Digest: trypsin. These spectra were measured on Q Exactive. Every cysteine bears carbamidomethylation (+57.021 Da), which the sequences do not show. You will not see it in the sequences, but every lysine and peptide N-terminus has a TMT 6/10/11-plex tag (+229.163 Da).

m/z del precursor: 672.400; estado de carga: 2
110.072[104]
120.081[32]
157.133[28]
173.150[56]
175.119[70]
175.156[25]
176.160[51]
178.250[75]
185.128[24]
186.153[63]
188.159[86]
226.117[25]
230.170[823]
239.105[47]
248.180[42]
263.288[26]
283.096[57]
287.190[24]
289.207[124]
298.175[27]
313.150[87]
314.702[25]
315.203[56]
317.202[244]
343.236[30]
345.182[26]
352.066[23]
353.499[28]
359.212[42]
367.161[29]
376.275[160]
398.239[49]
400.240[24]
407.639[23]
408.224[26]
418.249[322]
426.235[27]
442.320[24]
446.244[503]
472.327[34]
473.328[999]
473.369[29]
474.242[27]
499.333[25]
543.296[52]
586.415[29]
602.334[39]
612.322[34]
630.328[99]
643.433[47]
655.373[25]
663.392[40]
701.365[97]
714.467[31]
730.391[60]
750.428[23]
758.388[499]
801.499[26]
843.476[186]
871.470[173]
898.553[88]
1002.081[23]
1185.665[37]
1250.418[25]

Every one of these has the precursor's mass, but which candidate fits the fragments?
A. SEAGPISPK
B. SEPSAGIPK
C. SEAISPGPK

Which one? B, SEPSAGIPK. Matched fragment ions of the b and y series: 6 for A, 14 for B and 6 for C.

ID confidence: 0.99
Annotation: 230.170: cleaved tag | 289.207: a1 | 313.150: int(PSAG) | 317.202: b1 | 376.275: y1 | 418.249: a2 | 426.235: int(PSAGI) | 446.244: b2 | 473.328: y2 | 543.296: b3 | 586.415: y3 | 602.334: a4 | 612.322: b4-H2O | 630.328: b4 | 643.433: y4 | 663.392: p-H2O++ | 701.365: b5 | 714.467: y5 | 730.391: a6 | 758.388: b6 | 801.499: y6 | 843.476: a7 | 871.470: b7 | 898.553: y7